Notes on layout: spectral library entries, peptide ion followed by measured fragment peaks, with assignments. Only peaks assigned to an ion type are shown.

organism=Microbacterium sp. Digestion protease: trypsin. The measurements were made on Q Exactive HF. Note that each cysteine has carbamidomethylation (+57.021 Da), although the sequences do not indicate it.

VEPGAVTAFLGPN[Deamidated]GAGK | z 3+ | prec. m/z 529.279
BEGIN PEAKS
120.081	100 <imm(F)>
127.087	7 <internal PG-28>
129.102	8 <y1-18>
155.081	9 <internal PG>
201.123	48 <a2>
204.135	5 <y2>
226.118	31 <internal PGA>
229.119	22 <b2>
325.188	23 <internal PGAV>
332.192	28 <y4>
447.220	27 <y5>
497.270	10 <internal PGAVTA>
544.271	37 <y6>
601.293	48 <y7>
714.380	10 <y8>
725.384	7 <b8>
END PEAKS
Assignment confidence: 0.98